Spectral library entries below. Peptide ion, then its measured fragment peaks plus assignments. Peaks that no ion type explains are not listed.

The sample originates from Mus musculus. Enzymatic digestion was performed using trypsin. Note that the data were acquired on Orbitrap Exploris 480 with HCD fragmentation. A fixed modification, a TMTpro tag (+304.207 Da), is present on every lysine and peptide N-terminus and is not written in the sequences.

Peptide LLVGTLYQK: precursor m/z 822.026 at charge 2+
136.076|4.2 immonium Y
305.215|38.4 intact tag
390.304|29.0 a1
418.299|100.0 b1
451.321|47.0 y1
503.389|10.7 a2
531.385|80.1 b2
562.353|6.6 y2-NH3
579.381|26.1 y2
602.458|7.7 a3
630.454|43.6 b3
687.475|12.7 b4
742.445|36.8 y3
760.528|8.9 a5
770.513|8.8 b5-H2O
788.524|29.1 b5
855.529|20.1 y4
873.612|5.1 a6
883.597|14.4 b6-H2O
901.608|25.2 b6
956.578|9.5 y5
1013.599|40.8 y6
1036.677|4.5 a7
1064.672|14.9 b7
1112.667|14.8 y7
1192.732|10.8 b8
1225.755|11.9 y8
Confidence: secure

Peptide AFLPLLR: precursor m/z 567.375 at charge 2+
112.088|13.2 immonium R-NH3
120.081|41.2 immonium F
158.093|19.8 y1-NH3
175.120|100.0 y1
271.177|25.0 y2-NH3
288.204|12.2 y2
305.214|31.6 intact tag
324.228|12.8 int LPL
348.258|10.0 a1
376.252|32.5 b1
384.262|5.8 y3-NH3
481.315|48.2 y4-NH3
498.342|26.2 y4
523.322|37.5 b2
594.400|3.6 y5-NH3
608.412|7.5 a3
611.426|7.3 y5
636.406|66.8 b3
758.495|9.0 y6
846.543|10.1 b5
Confidence: secure

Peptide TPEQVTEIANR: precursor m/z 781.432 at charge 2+
112.088|5.3 immonium R-NH3
175.119|26.5 y1
227.103|6.7 int PE
231.098|3.9 int TE
272.136|11.3 y2-NH3
289.162|5.1 y2
305.215|11.3 intact tag
343.173|5.9 y3-NH3
355.162|27.1 int PEQ
360.200|8.8 y3
378.268|20.9 a1
406.263|56.7 b1
454.231|16.2 int PEQV
456.257|4.6 y4-NH3
473.284|32.8 y4
555.279|5.0 int PEQVT
602.327|8.8 y5
632.359|10.5 b3
684.322|10.8 int PEQVTE
703.376|12.9 y6
760.419|17.4 b4
772.428|6.1 precursor-H2O++
802.445|10.5 y7
859.488|8.5 b5
913.479|5.8 y8-NH3
930.503|27.1 y8
960.536|4.1 b6
1059.545|5.9 y9
1089.578|10.0 b7
1139.572|6.8 y10-NH3
1156.599|100.0 y10
Confidence: secure